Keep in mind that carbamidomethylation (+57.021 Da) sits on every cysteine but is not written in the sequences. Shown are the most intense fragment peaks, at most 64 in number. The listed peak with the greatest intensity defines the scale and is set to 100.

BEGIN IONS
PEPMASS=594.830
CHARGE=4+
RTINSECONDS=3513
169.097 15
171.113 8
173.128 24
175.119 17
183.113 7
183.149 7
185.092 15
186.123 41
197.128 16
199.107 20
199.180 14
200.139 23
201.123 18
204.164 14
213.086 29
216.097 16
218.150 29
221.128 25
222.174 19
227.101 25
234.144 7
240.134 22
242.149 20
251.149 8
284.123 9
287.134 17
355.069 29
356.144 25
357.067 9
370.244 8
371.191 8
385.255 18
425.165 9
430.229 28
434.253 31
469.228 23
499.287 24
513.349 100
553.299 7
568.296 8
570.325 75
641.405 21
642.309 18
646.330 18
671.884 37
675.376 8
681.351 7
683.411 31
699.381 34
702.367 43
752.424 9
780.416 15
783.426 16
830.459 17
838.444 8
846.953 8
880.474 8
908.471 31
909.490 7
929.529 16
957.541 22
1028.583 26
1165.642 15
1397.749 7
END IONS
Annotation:
183.113 b2-NH3+
200.139 b2+
242.149 AAV internal
370.244 b4+
371.191 AAVE internal
499.287 b5+
513.349 y4+
553.299 b6-NH3+
570.325 b6+
641.405 y5+
675.376 y12++
683.411 b7+
783.426 y14++
838.444 y15-H2O++
880.474 b9-H2O+
957.541 y8+
1028.583 y9+
1165.642 y10+
Interpretation: KAAVEALQSQ[+0.9840]ALHATSQQPLRK
Conf.: high
Lower-ranked matches: -
Mods: deamidation on Q10 | Matched intensity: 33% | Backbone bonds with an ion: 12 of 21 | Source protein: Septin-8 (SEPTIN8, Q92599) | Location: 402-423 | Order taken from the database: K1-A2, A3-V4, S9-Q10, A11-L12, T15-Q17, P19-K22

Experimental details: The material is from Homo sapiens. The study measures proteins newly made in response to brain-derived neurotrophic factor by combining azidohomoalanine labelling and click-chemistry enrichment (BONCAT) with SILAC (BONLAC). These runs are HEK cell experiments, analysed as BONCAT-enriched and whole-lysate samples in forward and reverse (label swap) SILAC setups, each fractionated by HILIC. Recorded for this sample: material: cultured cells; fraction: HILIC fraction 13. The enzyme used for digestion was trypsin. The data were collected using HCD fragmentation.